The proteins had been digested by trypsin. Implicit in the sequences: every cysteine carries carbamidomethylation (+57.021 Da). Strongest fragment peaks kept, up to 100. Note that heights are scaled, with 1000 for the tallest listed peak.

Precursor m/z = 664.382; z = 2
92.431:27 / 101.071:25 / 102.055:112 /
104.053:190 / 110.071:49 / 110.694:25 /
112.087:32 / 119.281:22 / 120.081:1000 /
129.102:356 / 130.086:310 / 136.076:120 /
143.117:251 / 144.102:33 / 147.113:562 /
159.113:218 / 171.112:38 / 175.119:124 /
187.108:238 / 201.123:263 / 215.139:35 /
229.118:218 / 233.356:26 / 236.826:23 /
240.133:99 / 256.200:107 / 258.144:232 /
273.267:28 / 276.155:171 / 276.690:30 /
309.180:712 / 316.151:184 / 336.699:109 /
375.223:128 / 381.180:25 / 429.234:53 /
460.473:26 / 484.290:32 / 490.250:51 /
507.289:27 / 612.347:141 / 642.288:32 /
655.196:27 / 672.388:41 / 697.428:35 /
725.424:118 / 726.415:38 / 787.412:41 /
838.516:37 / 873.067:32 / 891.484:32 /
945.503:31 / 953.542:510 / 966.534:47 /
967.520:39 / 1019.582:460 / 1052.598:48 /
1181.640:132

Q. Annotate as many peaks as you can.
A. y1 (147.11), b8 (953.54), y1-H2O (129.10), y1-NH3 (130.09), y2-H2O (258.14), y2 (276.16), b5 (612.35), b10 (1181.64), y3 (375.22), b6 (725.42), a1 (102.06), y4 (490.25), b9 (1052.60), b7 (838.52), R-NH3 immonium (112.09), b4 (484.29), Q immonium (101.07)

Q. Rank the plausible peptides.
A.
1) ERVVQILDVEK, 0.95

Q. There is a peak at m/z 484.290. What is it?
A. m/z 484.290 corresponds to b4, i.e. the first 4 residues (ERVV), charge 1+.

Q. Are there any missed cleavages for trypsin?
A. 1 skipped, after R2.

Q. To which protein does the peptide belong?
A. Chemotaxis protein CheV2 (cheV2, O25337, Helicobacter pylori), residues 155 to 165.